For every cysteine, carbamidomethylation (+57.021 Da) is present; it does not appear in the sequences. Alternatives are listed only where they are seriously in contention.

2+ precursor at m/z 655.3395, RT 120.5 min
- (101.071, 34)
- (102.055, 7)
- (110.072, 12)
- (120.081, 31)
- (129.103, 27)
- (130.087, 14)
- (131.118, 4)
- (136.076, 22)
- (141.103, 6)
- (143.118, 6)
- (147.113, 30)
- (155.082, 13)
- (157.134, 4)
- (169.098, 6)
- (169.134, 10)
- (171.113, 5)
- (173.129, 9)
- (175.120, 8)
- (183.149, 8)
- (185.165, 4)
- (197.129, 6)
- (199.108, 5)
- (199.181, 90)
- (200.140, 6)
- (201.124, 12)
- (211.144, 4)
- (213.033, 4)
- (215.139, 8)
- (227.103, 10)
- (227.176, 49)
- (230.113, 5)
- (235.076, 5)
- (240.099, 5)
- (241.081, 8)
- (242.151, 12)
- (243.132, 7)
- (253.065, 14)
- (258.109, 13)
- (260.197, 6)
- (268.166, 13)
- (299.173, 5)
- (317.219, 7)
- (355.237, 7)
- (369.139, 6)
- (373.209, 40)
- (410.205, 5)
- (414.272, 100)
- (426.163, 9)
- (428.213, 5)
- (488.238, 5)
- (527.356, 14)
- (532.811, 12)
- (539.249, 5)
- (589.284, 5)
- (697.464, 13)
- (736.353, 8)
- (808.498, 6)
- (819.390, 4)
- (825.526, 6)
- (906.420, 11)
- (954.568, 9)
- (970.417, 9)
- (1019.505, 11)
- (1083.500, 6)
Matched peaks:
147.113,y1 +K
373.209,y3 +PE
488.238,y4 +D
589.284,y5 +T
736.353,y6 +F
970.417,y8 +SM[+15.9949]
1083.500,y9 +L
227.176,b2 +LL
129.103,y1-H2O
130.087,y1-NH3
819.390,y7-CH4SO
906.420,y8-CH4SO
1019.505,y9-CH4SO
199.181,a2
102.055,imm(E)
120.081,imm(F)
Assignment: LLLSM[+15.9949]FTDPEK
Match confidence: 0.99
Other candidates: n/a
Calculated mass: 1308.6635 Da | Bond coverage: 7 of 10 | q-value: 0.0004 | Source protein: HEAT repeat-containing protein 1 homolog (toe-1, Q23495) | Protein's organism: Caenorhabditis elegans

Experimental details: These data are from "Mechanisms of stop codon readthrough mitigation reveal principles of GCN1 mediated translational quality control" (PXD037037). Species listed for the study: Caenorhabditis elegans and Homo sapiens. Cleaved with trypsin. The fragmentation method was HCD, and the measurements were made on Q Exactive HF.